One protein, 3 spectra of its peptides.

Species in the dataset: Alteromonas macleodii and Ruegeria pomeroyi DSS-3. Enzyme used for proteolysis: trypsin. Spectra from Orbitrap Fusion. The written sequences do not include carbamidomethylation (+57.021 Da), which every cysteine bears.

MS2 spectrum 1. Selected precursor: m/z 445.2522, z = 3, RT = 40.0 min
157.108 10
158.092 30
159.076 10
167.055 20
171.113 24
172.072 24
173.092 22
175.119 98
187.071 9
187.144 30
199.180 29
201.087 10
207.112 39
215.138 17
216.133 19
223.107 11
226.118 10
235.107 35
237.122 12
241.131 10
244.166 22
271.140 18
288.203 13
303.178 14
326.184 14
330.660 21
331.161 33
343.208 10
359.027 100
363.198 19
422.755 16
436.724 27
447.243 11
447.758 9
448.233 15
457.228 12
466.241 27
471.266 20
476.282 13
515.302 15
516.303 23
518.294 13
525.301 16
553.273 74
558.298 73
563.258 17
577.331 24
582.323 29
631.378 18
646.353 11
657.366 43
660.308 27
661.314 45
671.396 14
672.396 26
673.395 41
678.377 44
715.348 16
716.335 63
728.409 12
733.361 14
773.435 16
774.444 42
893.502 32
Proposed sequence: AVNGVSKTTITSR
Chance of being right: 99%
Other contenders: none close
Matched peaks: 157.108 y1-H2O | 158.092 y1-NH3 | 171.113 b2 | 175.119 y1 | 271.140 int. VNG | 363.198 y3 | 476.282 y4 | 525.301 y10^2 | 577.331 y5 | 582.323 y11^2 | 678.377 y6 | 893.502 y8

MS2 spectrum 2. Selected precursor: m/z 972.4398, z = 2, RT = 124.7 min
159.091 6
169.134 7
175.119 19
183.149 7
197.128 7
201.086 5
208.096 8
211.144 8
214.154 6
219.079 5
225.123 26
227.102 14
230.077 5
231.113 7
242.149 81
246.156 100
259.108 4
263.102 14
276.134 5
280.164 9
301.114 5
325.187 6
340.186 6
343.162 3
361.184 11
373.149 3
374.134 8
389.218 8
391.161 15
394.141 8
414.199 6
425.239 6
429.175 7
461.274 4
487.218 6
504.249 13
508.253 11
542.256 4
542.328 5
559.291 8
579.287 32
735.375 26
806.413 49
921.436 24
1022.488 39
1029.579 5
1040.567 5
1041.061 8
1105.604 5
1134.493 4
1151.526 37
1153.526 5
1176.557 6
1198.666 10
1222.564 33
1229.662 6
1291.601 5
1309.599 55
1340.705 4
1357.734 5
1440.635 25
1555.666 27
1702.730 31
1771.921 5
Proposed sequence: LQFDMSAETDAGVAFDAR
Chance of being right: 99%
Other contenders: none close
Matched peaks: 175.119 y1 | 201.086 int. AE | 214.154 a2 | 219.079 int. MS | 225.123 b2-NH3 | 242.149 b2 | 246.156 y2 | 263.102 int. FD | 276.134 int. QF | 343.162 int. DAGV | 361.184 y3 | 389.218 b3 | 391.161 int. QFD | 394.141 int. FDM | 487.218 b4-NH3 | 504.249 b4 | 508.253 y4 | 579.287 y5 | 735.375 y7 | 806.413 y8 | 921.436 y9 | 1022.488 y10 | 1134.493 y11-NH3 | 1151.526 y11 | 1222.564 y12 | 1291.601 y13-H2O | 1309.599 y13 | 1440.635 y14 | 1555.666 y15 | 1702.730 y16

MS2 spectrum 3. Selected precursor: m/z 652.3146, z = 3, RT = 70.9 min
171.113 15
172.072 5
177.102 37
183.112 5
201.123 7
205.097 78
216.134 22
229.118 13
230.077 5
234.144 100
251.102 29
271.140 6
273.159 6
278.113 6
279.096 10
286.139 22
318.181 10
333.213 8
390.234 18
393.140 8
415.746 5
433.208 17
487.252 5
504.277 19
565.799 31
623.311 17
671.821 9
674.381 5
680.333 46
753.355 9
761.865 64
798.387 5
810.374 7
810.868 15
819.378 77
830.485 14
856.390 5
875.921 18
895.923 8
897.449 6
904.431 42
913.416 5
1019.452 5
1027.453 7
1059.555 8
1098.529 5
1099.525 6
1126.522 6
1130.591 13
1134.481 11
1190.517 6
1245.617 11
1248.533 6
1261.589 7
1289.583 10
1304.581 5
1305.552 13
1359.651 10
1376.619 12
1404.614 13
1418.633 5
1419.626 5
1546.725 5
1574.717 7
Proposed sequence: FGLDYNDANDRAVNGVSK
Chance of being right: 99%
Other contenders: none close
Matched peaks: 171.113 int. GL | 172.072 int. NG | 177.102 a2 | 201.123 int. LD-CO | 205.097 b2 | 216.134 y2-H2O | 229.118 int. LD | 230.077 int. ND | 234.144 y2 | 251.102 int. DY-CO | 271.140 int. VNG | 278.113 int. YN | 279.096 int. DY | 286.139 int. GLD | 318.181 b3 | 333.213 y3 | 390.234 y4 | 393.140 int. DYN | 415.746 y8^2 | 433.208 b4 | 487.252 y5-NH3 | 504.277 y5 | 565.799 y11^2 | 623.311 y12^2 | 671.821 y13-NH3^2 | 674.381 y7 | 680.333 y13^2 | 753.355 y14-NH3^2 | 761.865 y14^2 | 810.374 y15-H2O^2 | 810.868 y15-NH3^2 | 819.378 y15^2 | 830.485 y8 | 875.921 y16^2 | 904.431 y17^2 | 1059.555 y10 | 1130.591 y11 | 1245.617 y12 | 1359.651 y13

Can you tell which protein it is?
Outer membrane porin (SPO3430, Q5LMY2, Ruegeria pomeroyi).

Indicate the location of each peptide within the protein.
FGLDYNDANDRAVNGVSK (37-54), AVNGVSKTTITSR (48-60), LQFDMSAETDAGVAFDAR (63-80).

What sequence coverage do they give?
42 of the 337 residues, or 12%.